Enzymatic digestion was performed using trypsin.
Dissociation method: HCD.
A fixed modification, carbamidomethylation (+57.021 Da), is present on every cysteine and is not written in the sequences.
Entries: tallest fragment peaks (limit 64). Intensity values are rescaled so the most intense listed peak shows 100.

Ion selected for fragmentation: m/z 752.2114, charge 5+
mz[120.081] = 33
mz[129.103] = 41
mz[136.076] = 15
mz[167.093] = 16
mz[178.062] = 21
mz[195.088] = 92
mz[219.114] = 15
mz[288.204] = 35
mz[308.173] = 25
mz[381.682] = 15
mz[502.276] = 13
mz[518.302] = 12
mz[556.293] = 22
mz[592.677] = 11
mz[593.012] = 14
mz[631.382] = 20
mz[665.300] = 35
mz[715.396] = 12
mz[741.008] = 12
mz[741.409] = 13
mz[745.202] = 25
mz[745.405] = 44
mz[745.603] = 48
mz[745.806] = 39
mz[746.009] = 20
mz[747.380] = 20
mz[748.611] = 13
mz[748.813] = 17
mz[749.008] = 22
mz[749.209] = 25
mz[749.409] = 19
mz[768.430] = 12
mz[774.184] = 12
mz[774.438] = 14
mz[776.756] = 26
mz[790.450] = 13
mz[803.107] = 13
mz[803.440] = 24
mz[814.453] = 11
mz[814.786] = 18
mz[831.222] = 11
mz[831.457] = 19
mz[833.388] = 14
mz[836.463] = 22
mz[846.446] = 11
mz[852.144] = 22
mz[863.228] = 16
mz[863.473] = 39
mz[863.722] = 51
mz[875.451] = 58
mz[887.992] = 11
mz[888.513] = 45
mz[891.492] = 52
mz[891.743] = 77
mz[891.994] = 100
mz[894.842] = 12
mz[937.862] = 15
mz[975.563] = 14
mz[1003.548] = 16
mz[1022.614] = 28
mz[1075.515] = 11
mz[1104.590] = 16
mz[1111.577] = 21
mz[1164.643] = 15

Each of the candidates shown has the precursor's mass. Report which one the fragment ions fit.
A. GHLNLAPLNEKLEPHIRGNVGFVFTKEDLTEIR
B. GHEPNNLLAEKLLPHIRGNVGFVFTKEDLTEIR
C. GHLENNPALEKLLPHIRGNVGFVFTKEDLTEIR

C

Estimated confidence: almost certain
Assigned peaks:
imm F	120.081
a2	167.093
b2	195.088
b4++	219.114
y2	288.204
b3	308.173
b7++	381.682
y8++	502.276
y4	518.302
y5	631.382
b6	665.300
b13++	715.396
prec-H2O^5	748.611
prec-NH3^5	748.813
prec-NH3^5 iso1	749.008
prec-NH3^5 iso2	749.209
y12++	749.409
y20+++	776.756
b22+++	803.107
b22+++ iso1	803.440
y21+++	814.453
y21+++ iso1	814.786
b8	833.388
y22+++	852.144
y7	875.451
y23+++	894.842
y24+++	937.862
y25+++	975.563
y8	1003.548
b10	1075.515
y9	1104.590
y20++	1164.643